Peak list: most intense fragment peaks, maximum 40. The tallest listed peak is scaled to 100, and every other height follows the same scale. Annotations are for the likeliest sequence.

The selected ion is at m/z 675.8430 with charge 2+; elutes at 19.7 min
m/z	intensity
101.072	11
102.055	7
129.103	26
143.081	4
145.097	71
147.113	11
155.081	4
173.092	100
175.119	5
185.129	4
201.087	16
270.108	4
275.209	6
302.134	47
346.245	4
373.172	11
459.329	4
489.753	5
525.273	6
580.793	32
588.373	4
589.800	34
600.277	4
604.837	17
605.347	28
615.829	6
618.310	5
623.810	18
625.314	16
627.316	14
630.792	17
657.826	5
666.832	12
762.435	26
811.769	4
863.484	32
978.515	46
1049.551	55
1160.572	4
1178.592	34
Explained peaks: 147.113 (y(1)), 275.209 (y(2)), 346.245 (y(3)), 459.329 (y(4)), 588.373 (y(5)), 762.435 (y(7)), 863.484 (y(8)), 978.515 (y(9)), 1049.551 (y(10)), 525.273 (y(10)++), 1178.592 (y(11)), 589.800 (y(11)++), 625.314 (y(12)++), 173.092 (b(2)), 302.134 (b(3)), 373.172 (b(4)), 129.103 (y(1)-H2O), 1160.572 (y(11)-H2O), 580.793 (y(11)-H2O++), 155.081 (b(2)-H2O), 145.097 (a(2)), 666.832 (precursor-H2O++), 185.129 (internal LA), 201.087 (internal AE), 102.055 (imm. E)
Candidate: TAEADTSSELAKK
Certainty: almost certain
Could also be: n/a
Modified residues: none
Theoretical neutral mass: 1349.6674 Da
Mass error: +3.0 ppm
Explained intensity: 80%
Bonds covered: 11 of 12
Protein match: Histone-lysine N-methyltransferase SETD2 (SETD2, Q9BYW2)
Organism: Homo sapiens
Measured neutral mass: 1349.671 Da
Order not shown by the fragments: none

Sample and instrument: Sample from Homo sapiens. The sample: strain: HEK293T; medium: DMEM with 10% fetal calf serum and 2 mM glutamine; method: Q Exactive, HCD, label-free. Cleavage enzyme: trypsin. The fragmentation method was HCD.